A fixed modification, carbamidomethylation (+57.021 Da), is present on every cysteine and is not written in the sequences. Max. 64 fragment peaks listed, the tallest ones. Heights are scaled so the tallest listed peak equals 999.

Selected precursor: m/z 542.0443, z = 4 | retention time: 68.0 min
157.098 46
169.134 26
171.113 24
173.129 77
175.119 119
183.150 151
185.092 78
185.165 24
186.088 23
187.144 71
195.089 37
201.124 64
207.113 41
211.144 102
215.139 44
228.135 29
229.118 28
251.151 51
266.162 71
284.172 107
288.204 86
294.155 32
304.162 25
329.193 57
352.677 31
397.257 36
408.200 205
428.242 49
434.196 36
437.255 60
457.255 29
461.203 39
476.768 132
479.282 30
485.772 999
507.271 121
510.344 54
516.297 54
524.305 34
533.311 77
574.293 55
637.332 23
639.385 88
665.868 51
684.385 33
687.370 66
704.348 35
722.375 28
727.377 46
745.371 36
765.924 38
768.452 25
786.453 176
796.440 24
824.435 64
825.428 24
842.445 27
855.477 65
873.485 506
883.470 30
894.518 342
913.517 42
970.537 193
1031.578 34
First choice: HGVNVQSIADIHPIQVQPGR
Posterior probability: 99%
Chemical formula: C94H153N31O28
Calculated monoisotopic mass: 2164.1501 Da
Mass error: -0.9 ppm
Share of listed intensity explained: 24%
Bond coverage: 12 of 19
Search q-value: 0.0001
Protein's organism: Homo sapiens
Peak identities:
y1 +R: 175.119
y3 +PG: 329.193
y4 +Q: 457.255
y6 +QV: 684.385
y8 +PI: 894.518
y9 +H: 1031.578
y9^2: 516.297
y12^2 +ADI: 665.868
y14^2 +SI: 765.924
b2 +HG: 195.089
b3 +V: 294.155
b4 +N: 408.200
b5 +V: 507.271
b7-H2O: 704.348
b7-H2O^2: 352.677
a3: 266.162
Likely also present: LPSFELLHK, 2+, precursor 542.31. Ions: b2 211.144, y2 284.172, y3 397.257, y4 510.344, b5 574.293, y5 639.385, b6 687.370, y6 786.453, y7 873.485, y8 970.537

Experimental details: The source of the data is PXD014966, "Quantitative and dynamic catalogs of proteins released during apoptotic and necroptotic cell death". The biological material was derived from Homo sapiens. Proteins were digested with trypsin. Peptide fragmentation: HCD.